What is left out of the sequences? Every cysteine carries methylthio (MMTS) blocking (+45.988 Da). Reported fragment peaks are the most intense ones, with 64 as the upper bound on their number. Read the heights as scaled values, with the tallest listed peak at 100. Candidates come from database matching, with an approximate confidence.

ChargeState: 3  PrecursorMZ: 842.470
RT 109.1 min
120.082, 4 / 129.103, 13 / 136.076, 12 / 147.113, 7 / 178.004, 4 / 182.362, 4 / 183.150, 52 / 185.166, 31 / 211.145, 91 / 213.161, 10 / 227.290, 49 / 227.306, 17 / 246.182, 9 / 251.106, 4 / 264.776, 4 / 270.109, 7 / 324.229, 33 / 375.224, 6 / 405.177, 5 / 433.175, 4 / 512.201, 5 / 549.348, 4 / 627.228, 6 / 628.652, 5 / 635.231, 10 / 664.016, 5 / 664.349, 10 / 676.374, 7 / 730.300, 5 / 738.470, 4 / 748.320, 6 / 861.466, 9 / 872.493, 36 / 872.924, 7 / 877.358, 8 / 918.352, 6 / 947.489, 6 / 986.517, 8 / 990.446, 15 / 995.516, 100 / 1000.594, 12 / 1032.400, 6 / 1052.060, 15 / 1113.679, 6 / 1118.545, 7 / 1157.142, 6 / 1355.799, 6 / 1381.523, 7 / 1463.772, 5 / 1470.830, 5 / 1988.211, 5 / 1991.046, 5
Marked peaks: 147.113 is y_1 +K | 246.182 is y_2 +V | 375.224 is y_3 +E | 676.374 is y_6 +GML | 872.493 is y_8 +PV | 1000.594 is y_9 +K | 1113.679 is y_10 +L | 1355.799 is y_12 +LE | 1470.830 is y_13 +D | 995.516 is y_18 2+ | 1052.060 is y_19 2+ +I | 213.161 is b_2 +VI | 129.103 is y_1-H2O | 986.517 is y_18-H2O 2+ | 185.166 is a_2 | 270.109 is internal PGD | 324.229 is internal IPI | 433.175 is internal PGDY | 635.231 is internal PGDYSD | 136.076 is immonium Y
Candidate peptides: {"VIPIIPGDYSDLELKPVGMLEVK": 0.99}
Share of listed intensity explained: 47%
Bonds covered: 12 of 22
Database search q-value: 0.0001
Neutral mass: 2524.388 Da
Residues whose order the peaks leave open: V1-I2, P3-I4, P6-S10, L12-E13, P16-V17, G18-L20

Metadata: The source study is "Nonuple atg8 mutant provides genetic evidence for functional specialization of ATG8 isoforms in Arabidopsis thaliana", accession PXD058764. Derived from Arabidopsis thaliana. Sample details: strain: Col-0; material: seedlings, 7-day-old; extract: streptavidin pull-down of biotinylated proteins, on-bead trypsin digest. Peptides were generated by digestion with trypsin. Setup: Orbitrap Exploris 480, HCD.